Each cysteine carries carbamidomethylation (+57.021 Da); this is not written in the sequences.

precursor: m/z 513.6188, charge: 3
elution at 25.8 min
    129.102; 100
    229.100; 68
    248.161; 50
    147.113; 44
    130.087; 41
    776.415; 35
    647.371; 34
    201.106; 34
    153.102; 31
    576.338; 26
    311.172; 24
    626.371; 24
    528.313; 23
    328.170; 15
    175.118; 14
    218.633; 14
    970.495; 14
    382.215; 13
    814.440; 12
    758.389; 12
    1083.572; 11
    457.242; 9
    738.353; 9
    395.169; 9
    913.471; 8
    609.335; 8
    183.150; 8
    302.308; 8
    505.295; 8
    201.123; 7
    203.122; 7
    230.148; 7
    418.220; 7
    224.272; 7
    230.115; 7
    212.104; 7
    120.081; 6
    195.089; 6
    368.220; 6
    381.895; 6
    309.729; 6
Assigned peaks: 129.102 (y1-H2O); 229.100 (internal PM); 248.161 (y2); 147.113 (y1); 130.087 (y1-NH3); 776.415 (y8); 647.371 (y7); 201.106 (internal PM-CO); 576.338 (y6); 626.371 (b6); 328.170 (internal PMV); 970.495 (y10); 382.215 (b7^2); 1083.572 (y11); 457.242 (y9^2); 395.169 (internal GHEA); 913.471 (y9); 609.335 (b6-NH3); 505.295 (y5); 201.123 (internal TV); 230.148 (y2-H2O); 230.115 (internal AGT); 212.104 (internal AGT-H2O); 195.089 (internal GH)
Proposed peptide: KPMVLGHEAAGTVTK (99%)
Monoisotopic mass: 1537.8286 Da; Precursor mass error: +3.8 ppm; Intensity explained: 74%; Cleavages seen: 9 of 14; From protein: Sorbitol dehydrogenase (Sord, Q64442); Location: 64-78; Observed mass: 1537.835 Da

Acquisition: Sample source (organism): Mus musculus. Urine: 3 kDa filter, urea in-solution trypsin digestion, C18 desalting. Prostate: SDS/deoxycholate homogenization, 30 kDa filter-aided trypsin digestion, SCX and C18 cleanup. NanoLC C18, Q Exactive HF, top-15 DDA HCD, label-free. Proteolytic enzyme: trypsin. Tandem mass spectra were obtained by HCD.